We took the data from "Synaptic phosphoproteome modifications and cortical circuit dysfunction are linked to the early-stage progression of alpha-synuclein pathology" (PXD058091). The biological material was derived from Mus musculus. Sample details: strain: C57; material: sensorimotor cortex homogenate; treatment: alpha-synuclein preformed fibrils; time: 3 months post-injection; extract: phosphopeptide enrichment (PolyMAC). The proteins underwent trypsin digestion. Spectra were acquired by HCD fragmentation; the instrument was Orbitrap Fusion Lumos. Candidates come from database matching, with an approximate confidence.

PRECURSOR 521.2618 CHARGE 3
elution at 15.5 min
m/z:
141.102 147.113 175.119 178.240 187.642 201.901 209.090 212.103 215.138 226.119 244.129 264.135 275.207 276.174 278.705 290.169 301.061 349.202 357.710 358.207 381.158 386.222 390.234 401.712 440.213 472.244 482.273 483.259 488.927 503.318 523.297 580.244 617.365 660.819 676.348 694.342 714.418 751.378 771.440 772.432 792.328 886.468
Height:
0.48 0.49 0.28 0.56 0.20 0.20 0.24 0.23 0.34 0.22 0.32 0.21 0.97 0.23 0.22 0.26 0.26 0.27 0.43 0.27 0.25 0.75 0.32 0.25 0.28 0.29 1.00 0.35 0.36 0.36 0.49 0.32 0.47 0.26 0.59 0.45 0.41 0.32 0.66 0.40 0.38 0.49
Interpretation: LERT[Phospho]PNGPNIDKK, confident
Mods: phosphorylation on T4
Theoretical neutral mass: 1560.7661 Da
Explained intensity: 49%
Cleavages seen: 8 of 12
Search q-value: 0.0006
From protein: Heat shock protein 105 kDa (Hsph1, Q61699)
Protein positions: 813-825
Organism: Mus musculus
Observed mass: 1560.764 Da
Fragment annotation: 147.113 is y(1) | 275.207 is y(2) | 390.234 is y(3) | 503.318 is y(4) | 617.365 is y(5) | 714.418 is y(6) | 357.710 is y(6)++ | 771.440 is y(7) | 386.222 is y(7)++ | 580.244 is b(4) | 483.259 is y(9)-NH3++ | 482.273 is b(4)-H3PO4 | 290.169 is b(5)-H3PO4++ | 215.138 is a(2) | 212.103 is internal-PN | 244.129 is internal-DK | 440.213 is internal-PNID